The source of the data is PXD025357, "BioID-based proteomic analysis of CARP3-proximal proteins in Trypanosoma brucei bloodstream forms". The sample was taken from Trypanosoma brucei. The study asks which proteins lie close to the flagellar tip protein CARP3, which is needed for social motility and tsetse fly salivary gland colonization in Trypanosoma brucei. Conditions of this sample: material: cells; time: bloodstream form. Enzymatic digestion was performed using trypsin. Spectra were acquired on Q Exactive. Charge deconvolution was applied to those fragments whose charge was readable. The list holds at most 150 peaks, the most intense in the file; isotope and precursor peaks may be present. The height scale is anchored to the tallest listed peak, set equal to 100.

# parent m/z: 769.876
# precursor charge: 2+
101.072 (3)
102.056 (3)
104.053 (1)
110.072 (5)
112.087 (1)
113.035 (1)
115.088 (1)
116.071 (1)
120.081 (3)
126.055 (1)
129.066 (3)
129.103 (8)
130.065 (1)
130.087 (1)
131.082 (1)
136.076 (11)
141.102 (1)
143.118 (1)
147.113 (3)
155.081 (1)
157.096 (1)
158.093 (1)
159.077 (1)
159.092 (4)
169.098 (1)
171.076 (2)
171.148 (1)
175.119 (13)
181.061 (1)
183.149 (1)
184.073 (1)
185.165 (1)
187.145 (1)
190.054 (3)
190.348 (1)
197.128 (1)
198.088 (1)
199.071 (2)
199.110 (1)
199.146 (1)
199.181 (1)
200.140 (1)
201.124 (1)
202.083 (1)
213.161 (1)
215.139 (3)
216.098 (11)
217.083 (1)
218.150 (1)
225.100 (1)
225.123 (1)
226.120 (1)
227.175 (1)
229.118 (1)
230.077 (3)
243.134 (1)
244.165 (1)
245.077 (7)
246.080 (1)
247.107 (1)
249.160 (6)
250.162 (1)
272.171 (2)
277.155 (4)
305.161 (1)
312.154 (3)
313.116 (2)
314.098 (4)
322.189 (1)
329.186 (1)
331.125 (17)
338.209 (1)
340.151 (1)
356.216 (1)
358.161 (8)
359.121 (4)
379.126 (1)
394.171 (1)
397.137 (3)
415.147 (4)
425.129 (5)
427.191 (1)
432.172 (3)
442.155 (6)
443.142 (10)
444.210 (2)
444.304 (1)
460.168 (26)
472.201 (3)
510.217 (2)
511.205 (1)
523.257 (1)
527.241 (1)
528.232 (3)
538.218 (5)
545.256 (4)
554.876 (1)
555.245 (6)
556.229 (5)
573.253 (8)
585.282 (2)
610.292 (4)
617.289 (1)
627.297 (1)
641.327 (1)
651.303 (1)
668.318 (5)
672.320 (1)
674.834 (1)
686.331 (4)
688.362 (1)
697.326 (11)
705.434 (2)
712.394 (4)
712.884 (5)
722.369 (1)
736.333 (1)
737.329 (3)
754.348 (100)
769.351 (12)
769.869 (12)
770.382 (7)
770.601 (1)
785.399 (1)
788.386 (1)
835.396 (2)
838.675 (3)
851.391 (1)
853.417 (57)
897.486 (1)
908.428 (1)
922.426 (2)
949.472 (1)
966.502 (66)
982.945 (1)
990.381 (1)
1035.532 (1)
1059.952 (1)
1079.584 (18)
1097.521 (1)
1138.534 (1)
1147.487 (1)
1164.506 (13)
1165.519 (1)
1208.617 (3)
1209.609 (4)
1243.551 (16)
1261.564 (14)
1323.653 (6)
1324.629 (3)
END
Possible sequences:
* TNDEILVGSSNSFR (prob. 99%)
PTMs: none; Elemental formula: C64H103N19O25; Calculated monoisotopic mass: 1537.7372 Da; Matched intensity: 67%; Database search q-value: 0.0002; Stretches of unproven order: T1-N2, N11-S12
Assignments: y7 (754.348), y9 (966.502), y8 (853.417), b4 (460.168), y10 (1079.584), b3 (331.125), y1 (175.119), b2 (216.098), y6 (697.326), b4-17 (443.142), b5 (573.253), DEI internal (358.161), VG-28 internal (129.103), DE internal (245.077), y12 (1323.653), b5-18 (555.245), b4-18 (442.155), b5-17 (556.229), a5 (545.256), NDE internal (359.121), b6 (686.331), b3-17 (314.098), y5 (610.292), y7-17 (737.329), Imm-F (120.081), y11 (1208.617), NDEI internal (472.201), Imm-E (102.056), ND internal (230.077), a4 (432.172), EI-28 internal (215.139), b3-18 (313.116), b2-17 (199.071), y9-17 (949.472), IL internal (227.175), LV-28 internal (185.165), LV internal (213.161), EI internal (243.134), y7-18 (736.333), y2 (322.189), Imm-R-17 (112.087), b7 (785.399), SN internal (202.083), VG internal (157.096), y4 (523.257), y2-17 (305.161), DE-28 internal (217.083), EIL-18 internal (338.209), b2-18 (198.088), EIL internal (356.216), DEI-18 internal (340.151), SN-18 internal (184.073), EI-18 internal (225.123), IL-28 internal (199.181), DE internal+i (246.080), y1-17 (158.093)